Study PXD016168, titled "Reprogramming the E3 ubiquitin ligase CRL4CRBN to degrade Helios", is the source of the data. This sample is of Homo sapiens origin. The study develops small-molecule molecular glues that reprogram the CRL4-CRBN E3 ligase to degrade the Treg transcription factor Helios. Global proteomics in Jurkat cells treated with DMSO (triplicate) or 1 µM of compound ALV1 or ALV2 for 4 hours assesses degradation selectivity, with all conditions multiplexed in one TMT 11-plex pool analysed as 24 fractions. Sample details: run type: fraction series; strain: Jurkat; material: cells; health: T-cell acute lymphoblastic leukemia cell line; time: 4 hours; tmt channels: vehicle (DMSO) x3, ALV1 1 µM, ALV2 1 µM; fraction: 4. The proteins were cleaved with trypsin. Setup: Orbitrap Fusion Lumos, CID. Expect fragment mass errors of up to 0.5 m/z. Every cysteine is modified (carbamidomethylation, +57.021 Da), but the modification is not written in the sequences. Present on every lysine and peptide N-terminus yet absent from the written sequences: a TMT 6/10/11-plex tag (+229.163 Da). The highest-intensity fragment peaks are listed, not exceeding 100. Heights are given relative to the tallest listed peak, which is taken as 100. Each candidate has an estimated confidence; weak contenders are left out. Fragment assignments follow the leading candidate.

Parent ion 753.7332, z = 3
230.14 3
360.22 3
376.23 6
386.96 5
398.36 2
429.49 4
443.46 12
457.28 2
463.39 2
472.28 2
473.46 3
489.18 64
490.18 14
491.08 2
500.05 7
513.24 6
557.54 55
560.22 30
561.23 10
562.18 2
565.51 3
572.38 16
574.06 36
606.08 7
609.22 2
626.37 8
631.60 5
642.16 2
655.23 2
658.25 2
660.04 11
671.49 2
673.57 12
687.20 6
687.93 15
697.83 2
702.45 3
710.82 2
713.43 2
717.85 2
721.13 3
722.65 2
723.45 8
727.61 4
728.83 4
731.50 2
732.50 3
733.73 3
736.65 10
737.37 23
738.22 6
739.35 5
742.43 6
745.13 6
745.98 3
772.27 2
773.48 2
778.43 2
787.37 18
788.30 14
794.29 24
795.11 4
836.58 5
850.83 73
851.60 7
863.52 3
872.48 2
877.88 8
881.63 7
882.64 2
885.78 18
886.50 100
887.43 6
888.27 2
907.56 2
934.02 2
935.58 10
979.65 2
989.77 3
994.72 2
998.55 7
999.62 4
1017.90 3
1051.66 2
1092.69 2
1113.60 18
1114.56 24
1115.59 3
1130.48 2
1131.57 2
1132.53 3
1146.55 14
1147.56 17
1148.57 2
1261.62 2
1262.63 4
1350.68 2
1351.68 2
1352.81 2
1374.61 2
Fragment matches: 489.18: y4, 560.22: y5, 787.37: y7, 1146.55: y10, 574.06: y10 2+, 1261.62: y11, 1374.61: y12, 443.46: b5 2+, 998.55: b6, 1113.60: b7, 557.54: b7 2+, 737.37: b10 2+, 794.29: b11 2+, 850.83: b12 2+, 885.78: b13 2+, 490.18: y4 M+1, 561.23: y5 M+1, 999.62: b6 M+1
ID: IHEYLLDPYVNLAPGCR
Confidence in the match: 0.99
Competing matches: n/a
Elemental formula: C100[13C]4H160N25[15N]O28S; Precursor mass error: +2.5 ppm; Explained intensity: 47%; Bond coverage: 7 of 16; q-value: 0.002; From protein: FHF complex subunit HOOK interacting protein 2A (FHIP2A, Q5W0V3); Protein positions: 672-688; Neutral mass: 2258.178 Da